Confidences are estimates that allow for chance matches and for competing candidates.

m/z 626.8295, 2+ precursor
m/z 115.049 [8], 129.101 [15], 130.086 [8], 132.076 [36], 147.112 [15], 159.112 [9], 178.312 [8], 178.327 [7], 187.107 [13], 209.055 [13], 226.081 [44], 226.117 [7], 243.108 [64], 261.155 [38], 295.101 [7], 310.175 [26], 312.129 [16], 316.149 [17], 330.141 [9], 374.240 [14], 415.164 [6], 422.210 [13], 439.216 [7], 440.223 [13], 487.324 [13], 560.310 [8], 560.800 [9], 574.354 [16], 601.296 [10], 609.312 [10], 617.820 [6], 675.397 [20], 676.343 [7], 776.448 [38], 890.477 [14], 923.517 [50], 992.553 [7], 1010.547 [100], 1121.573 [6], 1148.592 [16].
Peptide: NQSFTTSLINK [99%]
Mods: none
Elemental formula: C54H89N15O19
Mass error: -1.2 ppm
Explained intensity: 65%
Measured neutral mass: 1251.644 Da
Labelled peaks: y9+ (1010.547) | b2+ (243.108) | y8+ (923.517) | b2-NH3+ (226.081) | y7+ (776.448) | y2+ (261.155) | y6+ (675.397) | b3-H2O+ (312.129) | y5+ (574.354) | y1+ (147.112) | y1-H2O+ (129.101) | y3+ (374.240) | y4+ (487.324) | y10-H2O++ (560.800) | b3+ (330.141) | y1-NH3+ (130.086) | y10-NH3+ (1121.573) | precursor-H2O++ (617.820)

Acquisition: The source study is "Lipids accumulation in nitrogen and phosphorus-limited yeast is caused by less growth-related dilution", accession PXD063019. The study covers Yarrowia lipolytica and Rhodotorula toruloides. Sample conditions: strain: IFO0880; material: cells; method: label-free data-dependent acquisition, Orbitrap Fusion Lumos. Digest: trypsin. Peptide fragmentation: HCD.